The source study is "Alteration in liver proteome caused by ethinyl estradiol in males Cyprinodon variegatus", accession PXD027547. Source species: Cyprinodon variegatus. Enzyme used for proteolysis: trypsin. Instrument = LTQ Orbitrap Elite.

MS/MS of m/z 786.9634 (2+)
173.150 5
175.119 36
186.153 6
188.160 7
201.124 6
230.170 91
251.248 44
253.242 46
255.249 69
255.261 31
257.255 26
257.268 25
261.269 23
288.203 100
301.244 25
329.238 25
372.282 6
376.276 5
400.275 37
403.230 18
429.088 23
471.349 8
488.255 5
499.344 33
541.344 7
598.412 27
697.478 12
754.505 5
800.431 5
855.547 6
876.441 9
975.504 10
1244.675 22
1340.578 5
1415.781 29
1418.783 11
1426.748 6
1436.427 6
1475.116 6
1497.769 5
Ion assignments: y1+ at 175.12, int. TV at 201.12, cleaved tag at 230.17, y2+ at 288.20, a1+ at 301.24, b1+ at 329.24, a2+ at 372.28, b2+ at 400.28, y3+ at 403.23, a3+ at 471.35, y9++ at 488.26, b3+ at 499.34, b4+ at 598.41, b5+ at 697.48, b6+ at 754.51, b7+ at 855.55, y8+ at 876.44, y9+ at 975.50, y12+ at 1244.68
Best hit: [TMT6plex]-VAVVVGTVTDDIR
Estimated probability: 99%
Mods: a TMT 6/10/11-plex tag on the N-terminus; Formula: C66[13C]4H122N17[15N]O22; Order not shown by the fragments: V8-D10